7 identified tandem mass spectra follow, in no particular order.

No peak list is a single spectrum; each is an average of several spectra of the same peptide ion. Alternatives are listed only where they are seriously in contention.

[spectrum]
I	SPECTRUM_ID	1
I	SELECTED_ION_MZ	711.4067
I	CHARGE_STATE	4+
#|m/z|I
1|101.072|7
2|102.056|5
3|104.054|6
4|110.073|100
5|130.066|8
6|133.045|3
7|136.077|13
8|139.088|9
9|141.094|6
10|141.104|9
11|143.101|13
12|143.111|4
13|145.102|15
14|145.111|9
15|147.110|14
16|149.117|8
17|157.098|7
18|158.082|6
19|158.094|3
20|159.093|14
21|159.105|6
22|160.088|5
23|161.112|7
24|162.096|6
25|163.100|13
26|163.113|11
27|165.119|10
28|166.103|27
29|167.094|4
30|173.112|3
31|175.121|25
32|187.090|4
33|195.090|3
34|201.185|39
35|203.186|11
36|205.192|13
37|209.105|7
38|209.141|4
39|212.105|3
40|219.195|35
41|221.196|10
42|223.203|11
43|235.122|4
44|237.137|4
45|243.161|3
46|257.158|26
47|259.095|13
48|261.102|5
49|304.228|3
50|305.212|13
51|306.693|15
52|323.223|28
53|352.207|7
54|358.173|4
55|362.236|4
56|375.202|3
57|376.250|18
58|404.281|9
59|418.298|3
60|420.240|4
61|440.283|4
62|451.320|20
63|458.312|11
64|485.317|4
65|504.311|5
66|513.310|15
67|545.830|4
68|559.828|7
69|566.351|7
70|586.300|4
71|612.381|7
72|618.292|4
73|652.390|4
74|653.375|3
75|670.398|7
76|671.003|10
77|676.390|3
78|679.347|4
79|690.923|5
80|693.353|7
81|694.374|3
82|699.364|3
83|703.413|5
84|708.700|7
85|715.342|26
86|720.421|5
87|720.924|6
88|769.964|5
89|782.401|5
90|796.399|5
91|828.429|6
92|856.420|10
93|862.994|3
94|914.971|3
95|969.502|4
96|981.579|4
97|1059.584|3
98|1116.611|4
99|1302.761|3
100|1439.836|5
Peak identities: [(175.121, "y1 +R"), (458.312, "y4 +AVL"), (670.398, "y6 +PD"), (1302.761, "y9 +AEK[+304.2054]"), (1439.836, "y10 +H"), (720.421, "y10²⁺"), (769.964, "y11²⁺ +V"), (862.994, "y12²⁺ +W"), (1059.584, "y17²⁺"), (376.250, "b1 +[+304.2054]-A"), (513.310, "b2 +H"), (257.158, "b2²⁺"), (612.381, "b3 +V"), (306.693, "b3²⁺"), (981.579, "b8"), (559.828, "b9²⁺ +H"), (158.094, "y1-NH3"), (652.390, "y6-H2O"), (653.375, "y6-NH3"), (485.317, "a2"), (102.056, "immonium E"), (110.073, "immonium H"), (159.093, "immonium W"), (305.212, "tag ion"), (720.924, "y10²⁺+i")]
Matches: {"[+304.2054]-AHVIAGAGHWVHAEK[+304.2054]PDAVLR": "99%"}

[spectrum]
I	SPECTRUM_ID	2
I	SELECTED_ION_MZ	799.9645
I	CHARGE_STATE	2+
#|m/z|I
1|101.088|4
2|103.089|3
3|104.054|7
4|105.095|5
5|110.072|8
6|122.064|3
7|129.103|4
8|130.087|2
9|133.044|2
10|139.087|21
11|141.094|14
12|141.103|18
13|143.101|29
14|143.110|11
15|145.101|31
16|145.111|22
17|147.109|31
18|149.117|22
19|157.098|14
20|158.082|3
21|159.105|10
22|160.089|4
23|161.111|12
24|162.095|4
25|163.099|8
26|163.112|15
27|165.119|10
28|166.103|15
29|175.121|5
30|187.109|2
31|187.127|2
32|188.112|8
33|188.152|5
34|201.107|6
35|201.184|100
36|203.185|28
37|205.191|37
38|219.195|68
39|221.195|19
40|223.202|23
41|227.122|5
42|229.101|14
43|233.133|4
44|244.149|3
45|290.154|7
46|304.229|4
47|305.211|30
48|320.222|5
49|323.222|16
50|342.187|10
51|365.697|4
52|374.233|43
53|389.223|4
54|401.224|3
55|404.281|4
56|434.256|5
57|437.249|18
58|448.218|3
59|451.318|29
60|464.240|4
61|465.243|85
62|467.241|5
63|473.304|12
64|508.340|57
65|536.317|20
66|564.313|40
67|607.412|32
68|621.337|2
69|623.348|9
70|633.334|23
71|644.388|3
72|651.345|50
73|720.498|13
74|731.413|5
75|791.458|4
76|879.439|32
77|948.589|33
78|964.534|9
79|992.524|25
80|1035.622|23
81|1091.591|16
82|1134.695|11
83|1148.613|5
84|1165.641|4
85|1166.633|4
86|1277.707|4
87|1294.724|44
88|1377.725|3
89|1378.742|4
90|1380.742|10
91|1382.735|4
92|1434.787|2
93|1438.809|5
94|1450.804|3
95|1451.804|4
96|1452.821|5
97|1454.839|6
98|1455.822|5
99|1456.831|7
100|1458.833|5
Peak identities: [(451.318, "y1 +K[+304.2054]"), (508.340, "y2 +G"), (607.412, "y3 +V"), (720.498, "y4 +I"), (948.589, "y6 +PM"), (1035.622, "y7 +S"), (1134.695, "y8 +V"), (465.243, "b1 +[+304.2054]-C[+57.0215]"), (564.313, "b2 +V"), (651.345, "b3 +S"), (879.439, "b5 +PM"), (992.524, "b6 +I"), (1091.591, "b7 +V"), (1148.613, "b8 +G"), (633.334, "b3-H2O"), (437.249, "a1"), (536.317, "a2"), (623.348, "a3"), (964.534, "a6"), (791.458, "precursor-NH3²⁺"), (342.187, "internal PMI"), (401.224, "internal MIVG"), (104.054, "immonium M"), (133.044, "immonium C(cam)"), (305.211, "tag ion")]
Matches: {"[+304.2054]-C[+57.0215]VSPMIVGK[+304.2054]": "99%"}

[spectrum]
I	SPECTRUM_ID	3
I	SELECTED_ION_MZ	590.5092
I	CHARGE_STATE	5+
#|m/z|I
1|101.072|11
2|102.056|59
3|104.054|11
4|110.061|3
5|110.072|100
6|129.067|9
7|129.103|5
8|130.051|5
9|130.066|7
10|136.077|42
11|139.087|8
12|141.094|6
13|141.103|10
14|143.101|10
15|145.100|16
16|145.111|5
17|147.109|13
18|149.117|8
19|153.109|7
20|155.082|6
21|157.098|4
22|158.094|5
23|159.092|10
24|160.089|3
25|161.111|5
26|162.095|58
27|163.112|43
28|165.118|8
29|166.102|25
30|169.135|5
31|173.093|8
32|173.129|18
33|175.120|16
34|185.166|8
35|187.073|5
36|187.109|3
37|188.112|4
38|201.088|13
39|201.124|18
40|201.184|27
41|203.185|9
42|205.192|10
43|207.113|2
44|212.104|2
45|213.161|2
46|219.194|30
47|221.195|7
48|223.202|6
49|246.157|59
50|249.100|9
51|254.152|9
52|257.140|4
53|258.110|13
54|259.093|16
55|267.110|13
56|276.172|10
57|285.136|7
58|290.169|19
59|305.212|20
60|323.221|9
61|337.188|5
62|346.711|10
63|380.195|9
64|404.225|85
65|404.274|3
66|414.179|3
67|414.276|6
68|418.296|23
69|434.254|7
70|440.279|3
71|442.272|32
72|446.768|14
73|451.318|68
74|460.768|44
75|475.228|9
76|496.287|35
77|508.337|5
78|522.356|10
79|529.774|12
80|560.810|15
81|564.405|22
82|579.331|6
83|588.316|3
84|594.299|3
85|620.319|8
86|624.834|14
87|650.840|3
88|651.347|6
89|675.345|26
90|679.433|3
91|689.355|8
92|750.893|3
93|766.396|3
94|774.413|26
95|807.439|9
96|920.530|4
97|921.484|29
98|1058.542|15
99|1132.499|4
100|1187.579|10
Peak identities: [(175.120, "y1 +R"), (246.157, "y2 +A"), (475.228, "y4 +ND"), (588.316, "y5 +L"), (675.345, "y6 +S"), (774.413, "y7 +V"), (921.484, "y8 +F"), (1058.542, "y9 +H"), (529.774, "y9²⁺"), (1187.579, "y10 +E"), (594.299, "y10²⁺"), (650.840, "y11²⁺ +I"), (750.893, "y13²⁺ +TV"), (442.272, "b1 +[+304.2054]-H"), (579.331, "b2 +H"), (290.169, "b2²⁺"), (346.711, "b3²⁺ +L"), (807.439, "b4 +D"), (404.225, "b4²⁺"), (920.530, "b5 +L"), (460.768, "b5²⁺"), (496.287, "b6²⁺ +A"), (560.810, "b7²⁺ +E"), (624.834, "b9²⁺ +GA"), (689.355, "b10²⁺ +E"), (158.094, "y1-NH3"), (766.396, "b12-H2O²⁺"), (414.276, "a1"), (101.072, "internal GA-CO"), (129.067, "internal GA"), (145.100, "internal AT-CO"), (155.082, "internal AT-H2O"), (173.093, "internal AT"), (173.129, "internal TV-CO"), (185.166, "internal VI-CO"), (187.073, "internal EG"), (187.109, "internal VS"), (201.088, "internal AE"), (201.124, "internal TV"), (213.161, "internal VI"), (249.100, "internal EH-H2O"), (257.140, "internal HF-CO"), (258.110, "internal AEG"), (267.110, "internal EH"), (285.136, "internal HF"), (380.195, "internal IEH"), (414.179, "internal EHF"), (102.056, "immonium E"), (110.072, "immonium H"), (305.212, "tag ion")]
Matches: {"[+304.2054]-HHLDLAEGAEATVIEHFVSLNDAR": "99%"}

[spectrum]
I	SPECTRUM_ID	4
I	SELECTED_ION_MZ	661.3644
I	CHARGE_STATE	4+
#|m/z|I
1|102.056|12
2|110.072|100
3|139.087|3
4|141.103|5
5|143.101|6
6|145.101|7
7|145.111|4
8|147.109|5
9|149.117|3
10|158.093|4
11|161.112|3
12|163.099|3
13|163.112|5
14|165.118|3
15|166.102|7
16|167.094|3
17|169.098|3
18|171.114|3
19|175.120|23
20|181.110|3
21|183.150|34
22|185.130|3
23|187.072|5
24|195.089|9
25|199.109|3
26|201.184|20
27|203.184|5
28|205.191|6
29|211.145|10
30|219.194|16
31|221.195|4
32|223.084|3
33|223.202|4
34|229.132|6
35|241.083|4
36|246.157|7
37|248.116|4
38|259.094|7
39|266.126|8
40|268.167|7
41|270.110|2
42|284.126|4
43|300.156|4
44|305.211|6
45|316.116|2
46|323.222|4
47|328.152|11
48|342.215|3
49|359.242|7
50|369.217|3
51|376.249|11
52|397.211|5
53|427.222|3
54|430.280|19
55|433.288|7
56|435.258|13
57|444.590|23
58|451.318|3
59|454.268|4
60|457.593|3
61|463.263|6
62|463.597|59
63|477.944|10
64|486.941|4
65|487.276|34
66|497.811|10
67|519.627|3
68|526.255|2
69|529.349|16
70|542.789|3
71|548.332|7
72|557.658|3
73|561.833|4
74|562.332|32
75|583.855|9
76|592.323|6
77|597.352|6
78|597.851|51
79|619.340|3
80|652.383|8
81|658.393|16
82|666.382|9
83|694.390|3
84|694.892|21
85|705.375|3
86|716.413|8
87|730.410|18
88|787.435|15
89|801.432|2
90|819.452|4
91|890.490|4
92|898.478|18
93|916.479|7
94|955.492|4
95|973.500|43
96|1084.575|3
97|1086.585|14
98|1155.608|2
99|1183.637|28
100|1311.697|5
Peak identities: [(175.120, "y1 +R"), (246.157, "y2 +A"), (359.242, "y3 +L"), (430.280, "y4 +A"), (529.349, "y5 +V"), (658.393, "y6 +E"), (787.435, "y7 +E"), (916.479, "y8 +E"), (973.500, "y9 +G"), (1086.585, "y10 +L"), (1183.637, "y11 +P"), (592.323, "y11²⁺"), (1311.697, "y13 +GA"), (376.249, "b1 +[+304.2054]-A"), (497.811, "b4²⁺ +GK[+304.2054]E"), (562.332, "b5²⁺ +E"), (597.851, "b6²⁺ +A"), (666.382, "b7²⁺ +H"), (444.590, "b7³⁺"), (694.892, "b8²⁺ +G"), (463.597, "b8³⁺"), (730.410, "b9²⁺ +A"), (487.276, "b9³⁺"), (519.627, "b10³⁺ +P"), (619.340, "b13³⁺ +LGE"), (705.375, "b15³⁺ +EE"), (158.093, "y1-NH3"), (229.132, "y2-NH3"), (342.215, "y3-NH3"), (898.478, "y8-H2O"), (955.492, "y9-H2O"), (141.103, "internal AP-CO"), (167.094, "internal HG-CO"), (169.098, "internal AP"), (171.114, "internal LG"), (183.150, "internal PL-CO"), (185.130, "internal AL"), (187.072, "internal GE"), (195.089, "internal HG"), (211.145, "internal PL"), (241.083, "internal EE-H2O"), (259.094, "internal EE"), (266.126, "internal AHG"), (268.167, "internal PLG"), (300.156, "internal LGE"), (316.116, "internal GEE"), (397.211, "internal PLGE"), (526.255, "internal PLGEE"), (102.056, "immonium E"), (110.072, "immonium H"), (305.211, "tag ion")]
Matches: {"[+304.2054]-AGK[+304.2054]EEAHGAPLGEEEVALAR": "99%"}

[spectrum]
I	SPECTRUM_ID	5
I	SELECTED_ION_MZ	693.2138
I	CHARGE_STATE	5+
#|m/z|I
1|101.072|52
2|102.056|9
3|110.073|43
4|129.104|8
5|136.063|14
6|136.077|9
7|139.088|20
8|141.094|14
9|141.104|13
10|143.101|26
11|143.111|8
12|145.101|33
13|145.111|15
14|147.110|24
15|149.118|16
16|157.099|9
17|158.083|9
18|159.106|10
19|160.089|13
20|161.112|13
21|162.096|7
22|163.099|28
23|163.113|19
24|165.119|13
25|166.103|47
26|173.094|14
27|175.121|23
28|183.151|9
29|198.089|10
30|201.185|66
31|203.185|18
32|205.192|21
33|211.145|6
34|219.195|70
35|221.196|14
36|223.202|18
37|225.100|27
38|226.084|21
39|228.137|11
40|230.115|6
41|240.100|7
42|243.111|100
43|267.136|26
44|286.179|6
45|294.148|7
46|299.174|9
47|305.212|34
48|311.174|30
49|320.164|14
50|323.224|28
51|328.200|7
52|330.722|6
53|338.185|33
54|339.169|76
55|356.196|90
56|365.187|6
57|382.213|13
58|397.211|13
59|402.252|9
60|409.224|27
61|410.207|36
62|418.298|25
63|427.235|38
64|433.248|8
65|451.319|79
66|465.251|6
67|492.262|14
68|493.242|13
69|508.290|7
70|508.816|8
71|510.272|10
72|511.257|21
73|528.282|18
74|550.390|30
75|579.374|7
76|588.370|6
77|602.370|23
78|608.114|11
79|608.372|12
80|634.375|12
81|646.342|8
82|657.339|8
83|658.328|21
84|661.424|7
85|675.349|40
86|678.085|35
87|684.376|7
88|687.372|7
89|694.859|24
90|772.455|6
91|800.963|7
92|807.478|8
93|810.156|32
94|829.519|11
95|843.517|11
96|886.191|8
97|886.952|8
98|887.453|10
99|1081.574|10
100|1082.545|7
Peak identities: [(451.319, "y1 +K[+304.2054]"), (550.390, "y2 +V"), (418.298, "b1 +[+304.2054]-I"), (634.375, "b3 +SE"), (602.370, "b5²⁺ +HK[+304.2054]"), (678.085, "b10³⁺"), (810.156, "b14³⁺"), (661.424, "y3-NH3"), (101.072, "immonium Q"), (102.056, "immonium E"), (110.073, "immonium H"), (305.212, "tag ion")]
Matches: {"[+304.2054]-ISEHK[+304.2054]PEAVK[+304.2054]PLADVQEQVK[+304.2054]": "90%"}

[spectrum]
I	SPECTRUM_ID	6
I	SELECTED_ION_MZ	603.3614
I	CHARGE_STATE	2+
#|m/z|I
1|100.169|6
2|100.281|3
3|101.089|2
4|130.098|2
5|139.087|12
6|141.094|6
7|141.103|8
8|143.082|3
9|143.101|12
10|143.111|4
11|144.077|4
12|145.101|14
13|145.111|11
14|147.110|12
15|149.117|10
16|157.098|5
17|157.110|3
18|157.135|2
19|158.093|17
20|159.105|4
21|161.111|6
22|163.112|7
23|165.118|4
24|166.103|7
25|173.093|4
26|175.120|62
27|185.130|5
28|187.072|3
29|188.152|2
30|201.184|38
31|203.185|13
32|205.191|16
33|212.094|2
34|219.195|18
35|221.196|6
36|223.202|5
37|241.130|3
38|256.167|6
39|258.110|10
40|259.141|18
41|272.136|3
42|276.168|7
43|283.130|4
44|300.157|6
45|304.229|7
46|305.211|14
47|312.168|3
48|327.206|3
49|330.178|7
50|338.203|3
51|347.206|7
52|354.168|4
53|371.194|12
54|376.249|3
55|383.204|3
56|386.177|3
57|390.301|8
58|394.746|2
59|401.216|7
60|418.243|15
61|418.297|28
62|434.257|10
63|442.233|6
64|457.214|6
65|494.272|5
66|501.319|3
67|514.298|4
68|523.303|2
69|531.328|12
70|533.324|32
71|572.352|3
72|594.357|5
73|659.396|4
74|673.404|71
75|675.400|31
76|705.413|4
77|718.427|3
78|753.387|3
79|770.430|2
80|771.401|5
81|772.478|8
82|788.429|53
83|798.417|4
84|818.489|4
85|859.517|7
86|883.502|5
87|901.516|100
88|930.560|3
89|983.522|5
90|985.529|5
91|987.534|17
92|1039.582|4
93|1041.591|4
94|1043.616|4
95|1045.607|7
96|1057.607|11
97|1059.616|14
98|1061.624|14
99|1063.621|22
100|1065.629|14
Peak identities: [(175.120, "y1 +R"), (276.168, "y2 +T"), (347.206, "y3 +A"), (418.243, "y4 +A"), (531.328, "y5 +I"), (673.404, "y7 +AA"), (788.429, "y8 +D"), (418.297, "b1 +[+304.2054]-I"), (533.324, "b2 +D"), (675.400, "b4 +AA"), (859.517, "b6 +IA"), (930.560, "b7 +A"), (157.110, "y1-H2O"), (158.093, "y1-NH3"), (259.141, "y2-NH3"), (330.178, "y3-NH3"), (401.216, "y4-NH3"), (514.298, "y5-NH3"), (771.401, "y8-NH3"), (390.301, "a1"), (594.357, "precursor-H2O²⁺"), (256.167, "internal AAI"), (258.110, "internal DAA"), (327.206, "internal AAIA"), (371.194, "internal DAAI"), (305.211, "tag ion")]
Matches: {"[+304.2054]-IDAAIAATR": "99%"}

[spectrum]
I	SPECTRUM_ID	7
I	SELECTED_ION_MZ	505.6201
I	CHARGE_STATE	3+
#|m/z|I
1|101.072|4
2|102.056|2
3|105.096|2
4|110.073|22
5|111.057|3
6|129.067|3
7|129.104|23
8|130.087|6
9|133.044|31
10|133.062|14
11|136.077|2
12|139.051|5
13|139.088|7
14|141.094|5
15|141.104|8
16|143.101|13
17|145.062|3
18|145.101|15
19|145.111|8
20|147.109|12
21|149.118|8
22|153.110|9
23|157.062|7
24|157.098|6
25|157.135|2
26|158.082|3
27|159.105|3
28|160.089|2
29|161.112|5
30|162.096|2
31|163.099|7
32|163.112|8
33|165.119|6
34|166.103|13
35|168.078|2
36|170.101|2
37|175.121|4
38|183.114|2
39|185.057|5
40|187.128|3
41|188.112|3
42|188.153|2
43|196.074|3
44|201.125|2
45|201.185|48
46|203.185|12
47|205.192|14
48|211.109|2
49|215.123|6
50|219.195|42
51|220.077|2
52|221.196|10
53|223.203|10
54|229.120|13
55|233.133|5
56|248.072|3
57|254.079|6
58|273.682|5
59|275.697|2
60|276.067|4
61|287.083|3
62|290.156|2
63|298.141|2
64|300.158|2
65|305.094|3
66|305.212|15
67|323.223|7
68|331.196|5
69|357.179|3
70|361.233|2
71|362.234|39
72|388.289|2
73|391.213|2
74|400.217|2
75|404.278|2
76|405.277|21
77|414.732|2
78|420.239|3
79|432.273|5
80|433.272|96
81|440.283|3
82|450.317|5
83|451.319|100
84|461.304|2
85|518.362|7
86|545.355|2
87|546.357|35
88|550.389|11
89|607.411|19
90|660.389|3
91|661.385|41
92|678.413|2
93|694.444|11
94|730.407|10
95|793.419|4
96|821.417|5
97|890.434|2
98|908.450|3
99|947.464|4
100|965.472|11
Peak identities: [(451.319, "y1 +K[+304.2054]"), (550.389, "y2 +V"), (275.697, "y2²⁺"), (607.411, "y3 +G"), (694.444, "y4 +S"), (362.234, "b1 +[+304.2054]-G"), (433.272, "b2 +A"), (546.357, "b3 +L"), (661.385, "b4 +D"), (821.417, "b5 +C[+57.0215]"), (908.450, "b6 +S"), (965.472, "b7 +G"), (890.434, "b6-H2O"), (947.464, "b7-H2O"), (405.277, "a2"), (518.362, "a3"), (793.419, "a5"), (129.104, "internal GV-CO"), (145.062, "internal SG"), (157.098, "internal GV"), (201.125, "internal LD-CO"), (220.077, "internal C[+57.0215]S-CO"), (229.120, "internal LD"), (248.072, "internal C[+57.0215]S"), (276.067, "internal DC[+57.0215]"), (287.083, "internal C[+57.0215]SG-H2O"), (300.158, "internal ALD"), (305.094, "internal C[+57.0215]SG"), (133.044, "immonium C(cam)"), (305.212, "tag ion")]
Matches: {"[+304.2054]-GALDC[+57.0215]SGVK[+304.2054]": "99%"}

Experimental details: The sample was prepared from Escherichia coli. The data were collected using HCD fragmentation.